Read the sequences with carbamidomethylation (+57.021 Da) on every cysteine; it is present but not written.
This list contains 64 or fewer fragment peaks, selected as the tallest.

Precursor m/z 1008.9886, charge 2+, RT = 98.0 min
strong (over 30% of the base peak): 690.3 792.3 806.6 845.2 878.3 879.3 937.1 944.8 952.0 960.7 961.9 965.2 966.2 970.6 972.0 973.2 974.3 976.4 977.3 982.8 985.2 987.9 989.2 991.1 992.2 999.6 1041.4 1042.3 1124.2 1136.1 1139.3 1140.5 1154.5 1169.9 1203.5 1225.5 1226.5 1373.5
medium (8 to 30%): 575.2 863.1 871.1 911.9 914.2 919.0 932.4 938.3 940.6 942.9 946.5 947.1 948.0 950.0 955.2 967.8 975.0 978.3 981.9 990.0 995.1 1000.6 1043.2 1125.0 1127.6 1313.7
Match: FEEPAAFAIYGMDVTSLR
Estimated probability: 90%
PTMs: none | Mass error: -1.8 ppm | Matched intensity: 34% | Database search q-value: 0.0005 | Neutral mass: 2015.963 Da | Residues whose order the peaks leave open: F1-E2, P4-F7, G11-M12, V14-R18
Marked peaks: 878.3 -> y8; 976.4 -> b9; 1225.5 -> y11; 1041.4 -> y9; 806.6 -> y15 2+; 1154.5 -> y10; 1226.5 -> y11 isotope; 1042.3 -> y9 isotope; 977.3 -> b9 isotope; 792.3 -> b7; 879.3 -> y8 isotope; 999.6 -> precursor-H2O 2+; 690.3 -> y6; 871.1 -> y16 2+; 575.2 -> y5

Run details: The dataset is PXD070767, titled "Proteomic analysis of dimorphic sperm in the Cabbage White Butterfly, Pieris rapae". organism=Pieris rapae rapae. Sample conditions: health: wild-caught adult male. enzyme=trypsin. Setup: Orbitrap Fusion Lumos, CID. The fragment scans are low resolution (about ±0.5 m/z).